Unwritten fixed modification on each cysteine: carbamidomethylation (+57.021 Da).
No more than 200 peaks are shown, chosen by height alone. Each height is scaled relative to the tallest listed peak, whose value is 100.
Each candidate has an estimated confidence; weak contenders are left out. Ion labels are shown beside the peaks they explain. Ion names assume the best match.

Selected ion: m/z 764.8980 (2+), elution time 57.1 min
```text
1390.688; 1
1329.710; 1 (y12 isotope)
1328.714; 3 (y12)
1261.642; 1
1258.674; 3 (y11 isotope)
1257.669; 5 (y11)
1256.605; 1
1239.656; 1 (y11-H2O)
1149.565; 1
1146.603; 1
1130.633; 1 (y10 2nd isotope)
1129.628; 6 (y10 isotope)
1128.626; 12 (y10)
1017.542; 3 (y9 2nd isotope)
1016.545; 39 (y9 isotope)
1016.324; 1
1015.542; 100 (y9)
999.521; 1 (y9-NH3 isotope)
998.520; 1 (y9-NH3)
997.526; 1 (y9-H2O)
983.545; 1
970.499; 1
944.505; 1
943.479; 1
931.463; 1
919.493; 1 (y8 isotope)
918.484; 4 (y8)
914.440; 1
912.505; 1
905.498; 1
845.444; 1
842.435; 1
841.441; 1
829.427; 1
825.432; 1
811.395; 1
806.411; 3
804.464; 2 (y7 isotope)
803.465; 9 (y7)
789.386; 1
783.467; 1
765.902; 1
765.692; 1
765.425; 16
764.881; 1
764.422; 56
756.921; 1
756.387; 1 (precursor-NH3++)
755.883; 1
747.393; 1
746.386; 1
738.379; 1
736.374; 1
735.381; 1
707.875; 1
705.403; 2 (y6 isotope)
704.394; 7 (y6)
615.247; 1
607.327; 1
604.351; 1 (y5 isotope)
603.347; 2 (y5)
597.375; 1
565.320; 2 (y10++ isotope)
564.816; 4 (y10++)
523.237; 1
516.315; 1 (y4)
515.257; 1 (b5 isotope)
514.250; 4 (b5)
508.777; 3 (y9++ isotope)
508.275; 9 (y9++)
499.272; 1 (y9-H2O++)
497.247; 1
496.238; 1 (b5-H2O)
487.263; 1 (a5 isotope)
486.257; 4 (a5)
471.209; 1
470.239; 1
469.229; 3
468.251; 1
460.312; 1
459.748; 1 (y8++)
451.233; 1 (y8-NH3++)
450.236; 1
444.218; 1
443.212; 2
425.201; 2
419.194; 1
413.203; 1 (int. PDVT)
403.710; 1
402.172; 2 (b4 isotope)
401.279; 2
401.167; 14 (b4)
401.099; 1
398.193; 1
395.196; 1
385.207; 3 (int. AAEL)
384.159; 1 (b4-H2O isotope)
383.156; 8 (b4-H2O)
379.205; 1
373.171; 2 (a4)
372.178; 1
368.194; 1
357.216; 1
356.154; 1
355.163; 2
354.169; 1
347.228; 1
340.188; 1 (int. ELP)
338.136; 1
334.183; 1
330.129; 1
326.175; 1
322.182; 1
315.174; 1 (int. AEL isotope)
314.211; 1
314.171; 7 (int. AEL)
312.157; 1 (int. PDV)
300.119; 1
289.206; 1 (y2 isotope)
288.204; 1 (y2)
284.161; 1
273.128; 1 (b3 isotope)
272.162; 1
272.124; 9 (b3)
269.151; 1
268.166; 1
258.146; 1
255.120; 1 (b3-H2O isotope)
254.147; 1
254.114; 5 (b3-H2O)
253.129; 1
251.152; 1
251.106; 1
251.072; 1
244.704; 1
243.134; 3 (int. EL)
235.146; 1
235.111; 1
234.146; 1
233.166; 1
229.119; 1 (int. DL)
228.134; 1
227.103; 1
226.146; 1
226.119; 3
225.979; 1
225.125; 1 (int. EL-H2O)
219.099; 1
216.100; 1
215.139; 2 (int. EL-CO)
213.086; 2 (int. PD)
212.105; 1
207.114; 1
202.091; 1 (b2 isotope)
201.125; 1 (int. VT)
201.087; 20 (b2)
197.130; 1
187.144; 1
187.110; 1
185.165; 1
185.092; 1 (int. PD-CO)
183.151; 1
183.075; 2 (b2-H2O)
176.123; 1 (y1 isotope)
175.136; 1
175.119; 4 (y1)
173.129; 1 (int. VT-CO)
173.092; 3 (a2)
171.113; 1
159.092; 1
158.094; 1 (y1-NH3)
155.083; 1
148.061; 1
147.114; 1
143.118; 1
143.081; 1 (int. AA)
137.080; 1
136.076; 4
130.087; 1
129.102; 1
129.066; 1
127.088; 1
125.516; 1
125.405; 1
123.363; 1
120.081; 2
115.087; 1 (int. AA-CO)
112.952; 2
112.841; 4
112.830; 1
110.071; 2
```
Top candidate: EAAELPDVTSDLLR [99%]
Modified residues: none
Molecular formula: C65H109N17O25
Precursor error: +2.2 ppm
Explained intensity: 67%
Stretches of unproven order: E1-A2, D11-L12
Another precursor seems to contribute: HQIVEQAVEDYAESVHLLSK, charge 3, m/z 765.72; its peaks: y1 147.114, y2 234.146, y3 347.228, y4 460.312, y5 597.375, b6 735.381, y7 783.467, b7 806.411, y11 1261.642, y12 1390.688

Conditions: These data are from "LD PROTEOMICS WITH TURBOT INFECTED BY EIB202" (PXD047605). This sample is of Scophthalmus maximus origin. Experimental condition: material: liver lipid droplets; time: 48 hours post-injection; treatment: PBS injection (control). The digesting enzyme was trypsin. The fragmentation method was HCD, and the measurements were made on Q Exactive HF.